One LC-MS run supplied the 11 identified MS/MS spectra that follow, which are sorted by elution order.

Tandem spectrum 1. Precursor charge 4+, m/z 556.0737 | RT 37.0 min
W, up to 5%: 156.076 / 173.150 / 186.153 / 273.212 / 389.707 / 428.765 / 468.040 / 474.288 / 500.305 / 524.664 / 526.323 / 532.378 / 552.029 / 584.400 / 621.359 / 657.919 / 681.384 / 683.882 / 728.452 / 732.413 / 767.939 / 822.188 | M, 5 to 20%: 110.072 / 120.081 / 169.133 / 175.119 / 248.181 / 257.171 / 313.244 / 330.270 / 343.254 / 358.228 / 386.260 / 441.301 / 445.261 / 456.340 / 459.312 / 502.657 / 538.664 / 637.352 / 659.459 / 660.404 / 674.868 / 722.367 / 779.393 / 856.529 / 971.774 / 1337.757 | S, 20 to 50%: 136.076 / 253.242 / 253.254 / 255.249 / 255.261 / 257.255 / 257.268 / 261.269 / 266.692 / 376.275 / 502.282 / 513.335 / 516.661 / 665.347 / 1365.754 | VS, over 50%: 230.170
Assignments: y1 (376.275) | y2 (513.335) | y2 2+ (257.171) | y3 (660.404) | y5 (856.529) | y5 2+ (428.765) | y7 2+ (657.919) | b1 (358.228) | b2 (445.261) | b3 (502.282) | b4 (665.347) | b5 (722.367) | b6 (779.393) | b9 (1365.754) | b9-NH3 2+ (674.868) | a3 (474.288) | a4 (637.352) | a9 (1337.757) | imm H (110.072) | imm F (120.081) | imm Y (136.076) | cleaved tag (230.170)
Candidate: (tmt)-QSGYGGQTK(tmt)PVFHK(tmt)
Confidence: 99%

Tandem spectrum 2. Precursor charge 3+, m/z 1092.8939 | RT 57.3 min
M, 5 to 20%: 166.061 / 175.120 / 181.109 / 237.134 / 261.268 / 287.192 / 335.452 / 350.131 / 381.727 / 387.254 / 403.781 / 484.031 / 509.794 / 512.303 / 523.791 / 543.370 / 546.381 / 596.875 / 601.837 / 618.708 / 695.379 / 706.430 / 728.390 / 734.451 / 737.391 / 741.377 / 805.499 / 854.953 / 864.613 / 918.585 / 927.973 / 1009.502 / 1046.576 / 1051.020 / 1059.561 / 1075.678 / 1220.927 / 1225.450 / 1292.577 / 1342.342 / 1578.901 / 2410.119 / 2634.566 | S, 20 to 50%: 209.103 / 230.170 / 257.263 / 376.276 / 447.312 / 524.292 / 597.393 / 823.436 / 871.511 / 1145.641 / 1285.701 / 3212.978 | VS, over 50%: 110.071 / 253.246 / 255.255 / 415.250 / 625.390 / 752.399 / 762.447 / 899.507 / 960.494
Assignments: y1 (376.276) | y2 (447.312) | y3 (546.381) | y4 (695.379) | y5 (752.399) | y6 (823.436) | y7 (960.494) | y8 (1059.561) | b1 (287.192) | b2 (415.250) | b3 (512.303) | b4 (625.390) | b5 (762.447) | b5 2+ (381.727) | b6 (899.507) | b7 (1046.576) | b7 2+ (523.791) | b8 (1145.641) | b9 2+ (601.837) | b15 2+ (927.973) | b16 2+ (1009.502) | b10-H2O (1285.701) | b12-H2O 2+ (737.391) | b17-H2O 2+ (1051.020) | a2 (387.254) | a4 (597.393) | a5 (734.451) | a6 (871.511) | internal HA-CO (181.109) | internal HA (209.103) | internal VH (237.134) | imm H (110.071) | cleaved tag (230.170)
Candidate: [+229.1629]-GQPIHHFVGTSTFSEYTVVHAGC[+45.9877]VAK[+229.1629]
Confidence: 90%

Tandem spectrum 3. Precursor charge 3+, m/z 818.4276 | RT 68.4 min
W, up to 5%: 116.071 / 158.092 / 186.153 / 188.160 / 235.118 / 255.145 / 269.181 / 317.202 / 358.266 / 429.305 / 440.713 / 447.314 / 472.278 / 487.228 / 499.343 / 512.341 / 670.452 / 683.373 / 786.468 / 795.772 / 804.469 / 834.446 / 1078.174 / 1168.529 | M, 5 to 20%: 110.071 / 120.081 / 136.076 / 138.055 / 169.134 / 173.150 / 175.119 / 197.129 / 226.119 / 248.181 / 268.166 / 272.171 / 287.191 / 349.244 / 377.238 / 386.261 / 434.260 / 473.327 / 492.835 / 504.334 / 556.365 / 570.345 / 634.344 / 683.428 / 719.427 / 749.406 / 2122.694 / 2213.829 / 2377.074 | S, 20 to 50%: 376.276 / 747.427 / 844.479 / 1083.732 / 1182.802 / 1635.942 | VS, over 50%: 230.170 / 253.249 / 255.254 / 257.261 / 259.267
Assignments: y1 (376.276) | y2 (447.314) | y3 (504.334) | y5 (719.427) | y6 (834.446) | y9 (1168.529) | b4 (634.344) | b5 (747.427) | b6 (844.479) | y1-H2O (358.266) | y2-H2O (429.305) | b4-CH4SO (570.345) | b5-CH4SO (683.428) | cleaved tag (230.170)
Candidate: [+229.1629]-M[+15.9949]SLGLPVAATVNC[+45.9877]ADNTGAK[+229.1629]
Confidence: 90%

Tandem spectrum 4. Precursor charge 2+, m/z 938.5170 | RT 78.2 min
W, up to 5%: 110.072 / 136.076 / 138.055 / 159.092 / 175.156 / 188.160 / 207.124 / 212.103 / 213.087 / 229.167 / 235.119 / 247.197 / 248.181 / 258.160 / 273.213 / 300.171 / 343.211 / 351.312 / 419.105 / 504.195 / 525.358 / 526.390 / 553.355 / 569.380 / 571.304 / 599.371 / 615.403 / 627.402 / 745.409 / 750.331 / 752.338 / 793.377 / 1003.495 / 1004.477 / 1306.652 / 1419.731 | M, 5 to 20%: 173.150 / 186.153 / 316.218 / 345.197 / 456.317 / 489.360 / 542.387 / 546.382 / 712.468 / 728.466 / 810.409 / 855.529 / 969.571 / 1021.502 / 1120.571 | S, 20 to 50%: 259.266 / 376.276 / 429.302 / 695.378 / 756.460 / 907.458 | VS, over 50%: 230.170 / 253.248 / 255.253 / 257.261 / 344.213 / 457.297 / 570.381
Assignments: y1 (376.276) | y2 (489.360) | y3 (546.382) | y4 (695.378) | y5 (810.409) | y6 (907.458) | y7 (1021.502) | y8 (1120.571) | y9 (1306.652) | y10 (1419.731) | b1 (344.213) | b2 (457.297) | b3 (570.381) | b4 (756.460) | b5 (855.529) | b6 (969.571) | y5-NH3 (793.377) | y7-H2O (1003.495) | y7-NH3 (1004.477) | b3-NH3 (553.355) | a1 (316.218) | a2 (429.302) | a3 (542.387) | a4 (728.466) | internal NP (212.103) | internal PD (213.087) | internal LW (300.171) | internal PDC[+45.9877]G (419.105) | imm W (159.092) | cleaved tag (230.170)
Candidate: [+229.1629]-NILWVNPDC[+45.9877]GLK[+229.1629]
Confidence: 90%

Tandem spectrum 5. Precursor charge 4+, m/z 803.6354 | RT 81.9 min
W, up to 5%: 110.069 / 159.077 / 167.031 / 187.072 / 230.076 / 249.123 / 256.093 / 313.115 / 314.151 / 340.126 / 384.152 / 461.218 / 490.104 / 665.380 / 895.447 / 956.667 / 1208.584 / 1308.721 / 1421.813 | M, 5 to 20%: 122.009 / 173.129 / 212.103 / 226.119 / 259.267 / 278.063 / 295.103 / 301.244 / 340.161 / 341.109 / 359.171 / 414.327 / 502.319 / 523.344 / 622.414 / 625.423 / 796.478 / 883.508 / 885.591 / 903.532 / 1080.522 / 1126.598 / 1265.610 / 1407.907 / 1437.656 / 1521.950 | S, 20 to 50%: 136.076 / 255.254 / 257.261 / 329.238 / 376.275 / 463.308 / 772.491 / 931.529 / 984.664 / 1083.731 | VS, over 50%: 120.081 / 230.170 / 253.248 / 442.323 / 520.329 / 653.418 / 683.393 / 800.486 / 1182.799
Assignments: y1 (376.275) | y2 (463.308) | y3 (520.329) | y4 (683.393) | y5 (796.478) | y6 (883.508) | y9 (1126.598) | b1 (329.238) | b2 (442.323) | b4 (653.418) | b5 (800.486) | b6 (931.529) | b7 (1080.522) | b8 (1208.584) | b9 (1265.610) | b11 (1437.656) | y3-H2O (502.319) | y4-H2O (665.380) | a1 (301.244) | a2 (414.327) | a4 (625.423) | a5 (772.491) | a6 (903.532) | internal GT (159.077) | internal GE (187.072) | internal PN (212.103) | internal GGD (230.076) | internal FT (249.123) | internal C[+45.9877]Q (278.063) | internal PNF (359.171) | imm F (120.081) | imm Y (136.076) | cleaved tag (230.170)
Candidate: [+229.1629]-VIPNFMC[+45.9877]QGGDFTAGNGTGGESIYGSK[+229.1629]
Confidence: 90%

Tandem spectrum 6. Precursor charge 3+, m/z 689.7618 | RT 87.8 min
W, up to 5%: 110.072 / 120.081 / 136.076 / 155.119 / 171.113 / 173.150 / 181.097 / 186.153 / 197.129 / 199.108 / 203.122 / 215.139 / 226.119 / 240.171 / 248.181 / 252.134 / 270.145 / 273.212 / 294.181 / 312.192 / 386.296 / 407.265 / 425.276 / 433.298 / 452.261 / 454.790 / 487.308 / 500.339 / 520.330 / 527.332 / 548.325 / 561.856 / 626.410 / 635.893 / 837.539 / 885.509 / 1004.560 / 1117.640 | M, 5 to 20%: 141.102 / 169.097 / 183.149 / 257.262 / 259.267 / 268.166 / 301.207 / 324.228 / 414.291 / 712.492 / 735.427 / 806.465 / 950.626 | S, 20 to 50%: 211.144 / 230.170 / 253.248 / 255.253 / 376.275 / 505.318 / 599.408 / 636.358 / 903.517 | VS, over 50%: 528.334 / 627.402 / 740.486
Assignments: y1 (376.275) | y2 (505.318) | y3 (636.358) | y4 (735.427) | y5 (806.465) | y6 (903.517) | y6 2+ (452.261) | y7 (1004.560) | y8 (1117.640) | b1 (301.207) | b2 (414.291) | b3 (528.334) | b4 (627.402) | b5 (740.486) | b6 (837.539) | b7 (950.626) | y2-H2O (487.308) | y6-H2O (885.509) | a1 (273.212) | a2 (386.296) | a3 (500.339) | a4 (599.408) | a5 (712.492) | internal PA-CO (141.102) | internal PA (169.097) | internal AV (171.113) | internal TP-H2O (181.097) | internal IP-CO (183.149) | internal LT-H2O (197.129) | internal TP (199.108) | internal IP (211.144) | internal LT (215.139) | internal TPA-H2O (252.134) | internal PAV (268.166) | internal TPA (270.145) | internal LTP-H2O (294.181) | internal LTP (312.192) | internal IPL (324.228) | internal PLLT (425.276) | cleaved tag (230.170)
Candidate: (tmt)-AINVIPLLTPAVMEK(tmt)
Confidence: 99%

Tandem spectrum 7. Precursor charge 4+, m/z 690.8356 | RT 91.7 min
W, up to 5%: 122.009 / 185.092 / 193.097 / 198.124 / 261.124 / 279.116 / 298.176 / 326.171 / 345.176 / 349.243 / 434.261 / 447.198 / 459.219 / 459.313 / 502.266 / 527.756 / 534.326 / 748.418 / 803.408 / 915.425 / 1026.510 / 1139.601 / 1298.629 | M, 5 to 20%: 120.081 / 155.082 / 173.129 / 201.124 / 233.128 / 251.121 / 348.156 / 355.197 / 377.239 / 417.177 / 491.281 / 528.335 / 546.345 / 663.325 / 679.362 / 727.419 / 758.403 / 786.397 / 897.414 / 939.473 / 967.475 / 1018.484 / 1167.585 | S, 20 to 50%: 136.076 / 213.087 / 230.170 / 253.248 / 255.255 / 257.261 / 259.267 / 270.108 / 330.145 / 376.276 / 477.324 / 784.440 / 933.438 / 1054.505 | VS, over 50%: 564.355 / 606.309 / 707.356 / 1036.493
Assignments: y1 (376.276) | y2 (477.324) | y3 (564.355) | y4 (727.419) | y5 (784.440) | y6 (933.438) | b1 (377.239) | b2 (434.261) | b3 (491.281) | b4 (606.309) | b5 (707.356) | b7 (967.475) | b8 (1054.505) | b9 (1167.585) | b10 (1298.629) | y2-H2O (459.313) | y3-H2O (546.345) | y6-H2O (915.425) | y16-H2O 2+ (1018.484) | b6-H2O (786.397) | b8-H2O (1036.493) | a1 (349.243) | a5 (679.362) | a7 (939.473) | a8 (1026.510) | a9 (1139.601) | internal GP (155.082) | internal SI-CO (173.129) | internal PD-CO (185.092) | internal SI (201.124) | internal PD (213.087) | internal PY-CO (233.128) | internal MF-CO (251.121) | internal PY (261.124) | internal GPD (270.108) | internal MF (279.116) | internal PDI (326.171) | internal PYS-H2O (330.145) | internal PYS (348.156) | internal FGPD (417.177) | imm F (120.081) | imm Y (136.076) | cleaved tag (230.170)
Candidate: [+229.1629]-FGGDTPYSIMFGPDIC[+45.9877]GYSTK[+229.1629]
Confidence: 90%

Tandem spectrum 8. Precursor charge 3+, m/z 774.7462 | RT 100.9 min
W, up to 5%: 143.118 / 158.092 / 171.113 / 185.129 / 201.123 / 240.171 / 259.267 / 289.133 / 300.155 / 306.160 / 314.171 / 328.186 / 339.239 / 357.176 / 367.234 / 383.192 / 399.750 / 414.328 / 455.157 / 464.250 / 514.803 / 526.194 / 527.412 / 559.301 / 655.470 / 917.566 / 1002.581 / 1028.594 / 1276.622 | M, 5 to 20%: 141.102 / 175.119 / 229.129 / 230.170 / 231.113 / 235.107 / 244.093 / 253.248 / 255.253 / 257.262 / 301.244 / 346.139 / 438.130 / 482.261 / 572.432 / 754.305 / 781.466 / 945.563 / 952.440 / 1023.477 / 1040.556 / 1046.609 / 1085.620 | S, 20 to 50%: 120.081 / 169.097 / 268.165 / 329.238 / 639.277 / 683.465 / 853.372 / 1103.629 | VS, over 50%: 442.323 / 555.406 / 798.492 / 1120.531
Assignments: y1 (175.119) | y2 (306.160) | y3 (455.157) | y4 (526.194) | y5 (639.277) | y6 (754.305) | y7 (853.372) | y8 (952.440) | y9 (1023.477) | y10 (1120.531) | y12 (1276.622) | b1 (329.238) | b2 (442.323) | b3 (555.406) | b4 (683.465) | b5 (798.492) | b6 (945.563) | b7 (1046.609) | b8 (1103.629) | y1-NH3 (158.092) | y2-NH3 (289.133) | y3-NH3 (438.130) | b5-NH3 (781.466) | b7-H2O (1028.594) | b8-H2O (1085.620) | a1 (301.244) | a2 (414.328) | a3 (527.412) | a4 (655.470) | a6 (917.566) | internal PA-CO (141.102) | internal AV-CO (143.118) | internal PA (169.097) | internal AV (171.113) | internal LA (185.129) | internal QD (244.093) | internal VPA (268.165) | internal DLA (300.155) | internal VVD (314.171) | internal VDL (328.186) | internal LQD (357.176) | internal VPAV (367.234) | internal PAVVD (482.261) | imm F (120.081) | cleaved tag (230.170)
Candidate: [+229.1629]-VLLQDFTGVPAVVDLAC[+45.9877]MR
Confidence: 90%

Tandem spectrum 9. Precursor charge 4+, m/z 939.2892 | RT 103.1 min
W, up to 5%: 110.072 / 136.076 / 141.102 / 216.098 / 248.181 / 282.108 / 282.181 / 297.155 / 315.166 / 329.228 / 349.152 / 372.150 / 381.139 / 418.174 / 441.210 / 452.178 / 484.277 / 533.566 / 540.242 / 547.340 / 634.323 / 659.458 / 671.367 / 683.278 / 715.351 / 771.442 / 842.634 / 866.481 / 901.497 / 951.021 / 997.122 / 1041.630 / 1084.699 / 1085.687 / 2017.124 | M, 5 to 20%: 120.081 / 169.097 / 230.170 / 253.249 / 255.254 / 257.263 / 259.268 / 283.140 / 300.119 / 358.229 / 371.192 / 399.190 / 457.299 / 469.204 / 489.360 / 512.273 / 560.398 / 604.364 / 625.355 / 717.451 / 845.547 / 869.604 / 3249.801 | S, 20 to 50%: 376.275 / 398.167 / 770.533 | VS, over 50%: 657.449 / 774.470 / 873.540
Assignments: y1 (376.275) | y2 (489.360) | y3 (560.398) | y4 (657.449) | y4 2+ (329.228) | y5 (770.533) | y6 (869.604) | y8 (1084.699) | b1 (358.229) | b2 (457.299) | b3 (604.364) | b4 (717.451) | b5 (774.470) | b6 (873.540) | b8 (1041.630) | a6 (845.547) | internal PA-CO (141.102) | internal PA (169.097) | internal SQ (216.098) | internal PSD-H2O (282.108) | internal LPA (282.181) | internal PAN (283.140) | internal SQV-H2O (297.155) | internal PSD (300.119) | internal SQV (315.166) | internal SGGF (349.152) | internal ANDA (372.150) | internal PAND (398.167) | internal PSDV (399.190) | internal PANDA (469.204) | internal PSDVL (512.273) | internal PANDAA (540.242) | internal PSDVLI (625.355) | imm F (120.081) | cleaved tag (230.170)
Candidate: (tmt)-QVFLGVPANDAAATSGGFIPSDVLISQVLPAIK(tmt)
Confidence: 90%

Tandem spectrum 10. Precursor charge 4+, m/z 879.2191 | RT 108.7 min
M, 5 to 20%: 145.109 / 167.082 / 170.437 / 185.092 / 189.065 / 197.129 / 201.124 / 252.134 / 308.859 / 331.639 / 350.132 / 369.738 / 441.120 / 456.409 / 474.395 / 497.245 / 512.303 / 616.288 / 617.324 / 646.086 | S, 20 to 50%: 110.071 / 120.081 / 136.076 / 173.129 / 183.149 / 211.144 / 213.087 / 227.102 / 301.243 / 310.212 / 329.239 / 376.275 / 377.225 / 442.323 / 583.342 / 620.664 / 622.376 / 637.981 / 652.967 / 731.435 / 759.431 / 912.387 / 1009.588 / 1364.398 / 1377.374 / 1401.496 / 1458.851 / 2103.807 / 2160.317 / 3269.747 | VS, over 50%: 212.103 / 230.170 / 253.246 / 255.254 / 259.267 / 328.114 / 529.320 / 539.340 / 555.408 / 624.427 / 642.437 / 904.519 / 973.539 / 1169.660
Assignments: y1 (376.275) | y2 (539.340) | y8 2+ (617.324) | b1 (329.239) | b2 (442.323) | b3 (555.408) | b4 (642.437) | b6 (904.519) | y3-CH4SO (622.376) | y4-CH4SO (759.431) | y8-CH4SO (1169.660) | b4-H2O (624.427) | b7-H2O (973.539) | a1 (301.243) | internal PLV (310.212) | internal PDD (328.114) | imm H (110.071) | imm Y (136.076) | cleaved tag (230.170)
Candidate: [+229.1629]-VLLSIC[+45.9877]SLLTDPNPDDPLVPEIAHM[+15.9949]YK[+229.1629]
Confidence: 90%

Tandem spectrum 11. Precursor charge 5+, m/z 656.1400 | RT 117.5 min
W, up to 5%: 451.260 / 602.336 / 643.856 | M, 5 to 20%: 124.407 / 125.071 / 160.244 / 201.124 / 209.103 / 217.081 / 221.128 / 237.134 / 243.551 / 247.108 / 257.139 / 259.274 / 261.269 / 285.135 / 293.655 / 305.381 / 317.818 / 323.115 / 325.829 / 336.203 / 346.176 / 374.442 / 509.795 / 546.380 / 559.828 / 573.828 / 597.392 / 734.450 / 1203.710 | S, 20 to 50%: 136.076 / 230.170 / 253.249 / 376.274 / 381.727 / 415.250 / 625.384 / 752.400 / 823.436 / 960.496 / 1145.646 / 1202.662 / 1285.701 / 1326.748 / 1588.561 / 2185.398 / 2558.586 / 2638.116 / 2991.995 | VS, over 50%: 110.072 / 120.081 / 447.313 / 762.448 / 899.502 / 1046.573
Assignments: y1 (376.274) | y2 (447.313) | y3 (546.380) | y5 (752.400) | y6 (823.436) | y7 (960.496) | b2 (415.250) | b4 (625.384) | b5 (762.448) | b5 2+ (381.727) | b6 (899.502) | b7 (1046.573) | b8 (1145.646) | b9 (1202.662) | b10-H2O (1285.701) | a4 (597.392) | a5 (734.450) | internal TV (201.124) | internal HA (209.103) | internal SE (217.081) | internal VH (237.134) | internal HF-CO (257.139) | internal HF (285.135) | internal VVH (336.203) | imm H (110.072) | imm F (120.081) | imm Y (136.076) | cleaved tag (230.170)
Candidate: [+229.1629]-GQPIHHFVGTSTFSEYTVVHAGC[+45.9877]VAK[+229.1629]
Confidence: 90%

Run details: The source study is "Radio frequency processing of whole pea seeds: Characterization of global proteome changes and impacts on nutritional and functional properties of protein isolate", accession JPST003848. Sample origin: Lathyrus oleraceus subsp. oleraceus. The sample: material: seed protein isolate. Protease for the digest: trypsin. Instrument = Q Exactive.